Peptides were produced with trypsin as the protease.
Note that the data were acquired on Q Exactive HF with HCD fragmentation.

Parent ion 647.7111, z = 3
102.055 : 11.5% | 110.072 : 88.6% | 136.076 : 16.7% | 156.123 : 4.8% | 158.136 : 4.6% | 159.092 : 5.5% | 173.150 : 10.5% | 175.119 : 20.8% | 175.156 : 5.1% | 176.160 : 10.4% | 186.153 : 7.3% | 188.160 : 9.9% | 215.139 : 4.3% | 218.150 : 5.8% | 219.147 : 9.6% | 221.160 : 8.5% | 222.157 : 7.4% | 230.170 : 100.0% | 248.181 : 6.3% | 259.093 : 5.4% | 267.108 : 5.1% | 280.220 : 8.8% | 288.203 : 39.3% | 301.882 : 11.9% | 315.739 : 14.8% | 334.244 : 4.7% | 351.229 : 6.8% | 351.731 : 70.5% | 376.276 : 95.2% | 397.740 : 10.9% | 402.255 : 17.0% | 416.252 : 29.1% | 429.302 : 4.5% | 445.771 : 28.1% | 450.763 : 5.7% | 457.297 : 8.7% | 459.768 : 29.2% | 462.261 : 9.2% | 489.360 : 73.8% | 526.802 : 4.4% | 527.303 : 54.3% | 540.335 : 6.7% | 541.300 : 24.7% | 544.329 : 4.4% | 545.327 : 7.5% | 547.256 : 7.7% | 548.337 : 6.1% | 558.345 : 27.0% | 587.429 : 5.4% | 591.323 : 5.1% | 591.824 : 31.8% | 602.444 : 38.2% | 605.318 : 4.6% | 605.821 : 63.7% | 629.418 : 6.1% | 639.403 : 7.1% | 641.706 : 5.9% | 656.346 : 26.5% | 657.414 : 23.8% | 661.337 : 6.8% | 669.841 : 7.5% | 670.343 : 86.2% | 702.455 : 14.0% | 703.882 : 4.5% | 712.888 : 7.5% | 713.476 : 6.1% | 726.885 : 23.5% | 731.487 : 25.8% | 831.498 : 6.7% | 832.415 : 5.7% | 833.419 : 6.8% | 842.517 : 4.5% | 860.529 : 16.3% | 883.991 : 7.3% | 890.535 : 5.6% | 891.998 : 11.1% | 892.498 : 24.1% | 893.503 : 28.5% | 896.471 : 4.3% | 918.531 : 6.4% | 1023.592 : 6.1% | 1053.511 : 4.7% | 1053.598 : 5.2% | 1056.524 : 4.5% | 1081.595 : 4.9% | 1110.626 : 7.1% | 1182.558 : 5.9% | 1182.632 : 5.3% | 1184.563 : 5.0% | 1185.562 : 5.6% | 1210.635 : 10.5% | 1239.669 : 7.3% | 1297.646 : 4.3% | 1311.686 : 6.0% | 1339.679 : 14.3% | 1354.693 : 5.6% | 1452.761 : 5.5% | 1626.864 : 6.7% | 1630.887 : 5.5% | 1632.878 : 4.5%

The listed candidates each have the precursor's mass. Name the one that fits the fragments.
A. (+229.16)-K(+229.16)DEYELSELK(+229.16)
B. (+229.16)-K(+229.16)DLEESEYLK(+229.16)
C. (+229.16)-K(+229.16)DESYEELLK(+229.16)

Best fit: C
Matched b and y fragment ions: 12 for A, 9 for B and 24 for C.

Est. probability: 99%
Fragment annotation:
- whole tag, 230.170
- y1, 376.276
- b7^2, 670.343
- y2, 489.360
- b2^2, 351.731
- b6^2, 605.821
- y3, 602.444
- b4^2, 459.768
- b3^2, 416.252
- y4, 731.487
- b5^2, 541.300
- b8^2, 726.885
- immonium Y, 136.076
- y5, 860.529
- b7, 1339.679
- b2, 702.455
- immonium E, 102.055
- b6, 1210.635
- y8, 1239.669
- y7, 1110.626
- b7-18^2, 661.337
- b3, 831.498
- b4, 918.531
- y4-18, 713.476
- y6, 1023.592
- a7, 1311.686
- parent-18^3, 641.706
- b4-18^2, 450.763
- y9, 1354.693
- a4, 890.535
- b8, 1452.761
- b1, 587.429
- int(EE), 259.093
- a5, 1053.598
- b5, 1081.595
- y5-18, 842.517